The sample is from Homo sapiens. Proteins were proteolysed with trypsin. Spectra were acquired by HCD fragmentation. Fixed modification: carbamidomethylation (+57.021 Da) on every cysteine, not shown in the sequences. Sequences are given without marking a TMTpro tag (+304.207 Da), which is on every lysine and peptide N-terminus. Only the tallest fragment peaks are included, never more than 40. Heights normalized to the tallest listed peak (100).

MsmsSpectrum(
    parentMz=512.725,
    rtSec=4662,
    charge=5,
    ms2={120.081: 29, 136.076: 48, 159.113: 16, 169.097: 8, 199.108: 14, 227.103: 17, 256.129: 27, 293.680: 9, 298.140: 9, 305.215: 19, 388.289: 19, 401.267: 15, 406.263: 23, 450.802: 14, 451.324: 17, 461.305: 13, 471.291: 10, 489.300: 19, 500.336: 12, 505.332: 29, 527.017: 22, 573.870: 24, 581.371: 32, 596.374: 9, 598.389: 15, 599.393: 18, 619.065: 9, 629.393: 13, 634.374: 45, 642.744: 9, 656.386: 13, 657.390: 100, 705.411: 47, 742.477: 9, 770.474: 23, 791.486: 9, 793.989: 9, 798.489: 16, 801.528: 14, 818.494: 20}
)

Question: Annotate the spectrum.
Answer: y4+ at 801.53 | y4++ at 401.27 | y5++ at 450.80 | y6++ at 500.34 | y7++ at 573.87 | y8+++ at 527.02 | y9+++ at 581.37 | y10+++ at 619.07 | y11+++ at 642.74 | b1+ at 406.26 | b2+ at 505.33 | b3+ at 634.37 | b4+ at 705.41 | b5+ at 818.49 | int(YK) at 596.37 | F immonium at 120.08 | Y immonium at 136.08 | cleaved tag at 305.22

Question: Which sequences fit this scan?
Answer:
- TVEALYKFVVPKPR 0.99

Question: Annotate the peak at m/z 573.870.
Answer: Peak at m/z 573.870, assigned y7++: the last 7 residues (FVVPKPR), charge 2+.

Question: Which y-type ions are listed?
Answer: y4, y5, y6, y7, y8, y9, y10 and y11.